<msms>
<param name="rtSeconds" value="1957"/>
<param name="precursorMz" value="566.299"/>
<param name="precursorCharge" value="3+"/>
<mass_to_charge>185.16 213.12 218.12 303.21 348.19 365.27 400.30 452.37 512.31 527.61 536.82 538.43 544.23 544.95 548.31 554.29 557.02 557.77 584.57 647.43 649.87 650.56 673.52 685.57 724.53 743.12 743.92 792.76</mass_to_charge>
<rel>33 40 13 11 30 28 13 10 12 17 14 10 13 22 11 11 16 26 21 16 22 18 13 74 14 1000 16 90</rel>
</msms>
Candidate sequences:
  IVDAMLFQQNAYRK, confident, 99%
Chemical formula: C76H121N21O21S
Theoretical neutral mass: 1695.8767 Da
Intensity explained: 79%
Bonds covered: 5 of 13
Measured neutral mass: 1695.875 Da
Ions assigned: 584.57 -> y9++, 649.87 -> y10++, 685.57 -> y11++, 743.12 -> y12++, 792.76 -> y13++, 213.12 -> b2, 185.16 -> a2

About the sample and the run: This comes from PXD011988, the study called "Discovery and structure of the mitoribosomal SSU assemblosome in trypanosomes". The specimen is from Trypanosoma brucei brucei TREU927. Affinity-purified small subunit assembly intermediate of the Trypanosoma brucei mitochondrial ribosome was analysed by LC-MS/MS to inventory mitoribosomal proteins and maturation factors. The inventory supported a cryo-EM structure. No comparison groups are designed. Conditions of this sample: strain: TREU927; material: affinity-purified mitoribosomal small subunit assembly intermediate. Proteolytic enzyme: trypsin. Source instrument: LTQ Orbitrap Elite. Fragment masses are of low resolution, good to about 0.5 m/z.